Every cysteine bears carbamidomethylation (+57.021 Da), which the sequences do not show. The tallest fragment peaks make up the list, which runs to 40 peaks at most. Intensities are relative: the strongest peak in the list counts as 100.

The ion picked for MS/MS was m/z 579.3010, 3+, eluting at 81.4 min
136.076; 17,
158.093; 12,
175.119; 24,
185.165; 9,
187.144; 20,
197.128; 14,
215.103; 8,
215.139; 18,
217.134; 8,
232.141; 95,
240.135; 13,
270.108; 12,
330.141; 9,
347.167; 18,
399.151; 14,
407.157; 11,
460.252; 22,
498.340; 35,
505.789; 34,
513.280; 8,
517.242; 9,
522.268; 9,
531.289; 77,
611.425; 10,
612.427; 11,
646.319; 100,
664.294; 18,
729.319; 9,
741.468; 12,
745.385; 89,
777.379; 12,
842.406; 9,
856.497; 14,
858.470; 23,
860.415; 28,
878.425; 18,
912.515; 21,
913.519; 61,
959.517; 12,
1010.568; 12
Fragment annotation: [(175.119, "y1 +R"), (232.141, "y2 +G"), (347.167, "y3 +D"), (460.252, "y4 +L"), (531.289, "y5 +A"), (646.319, "y6 +D"), (745.385, "y7 +V"), (858.470, "y8 +I"), (959.517, "y9 +T"), (664.294, "b6"), (777.379, "b7 +I"), (878.425, "b8 +T"), (158.093, "y1-NH3"), (330.141, "y3-NH3"), (513.280, "y5-H2O"), (240.135, "b2-H2O"), (517.242, "b5-H2O"), (860.415, "b8-H2O"), (187.144, "int(IT-CO)"), (197.128, "int(IT-H2O)"), (215.103, "int(VD)"), (215.139, "int(IT)"), (407.157, "int(GGYE)"), (136.076, "imm(Y)")]
Suggested sequence: EKGGYEITIVDALDGR
Match confidence: 0.99
Mods: none
Chemical formula: C75H122N20O27
Error: +1.3 ppm
Source protein: Cytochrome f (petA, A0A1D8DAS4)
Position in protein: 221-236
Protein's organism: Cajanus cajan
Measured neutral mass: 1734.881 Da

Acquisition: The sample analysed here came from Cajanus cajan. Leaf protein extraction, FASP digestion with trypsin, C18 stage-tip cleanup, LC-MS/MS on Q Exactive HF. The proteins were cleaved with trypsin. Spectra from Q Exactive HF.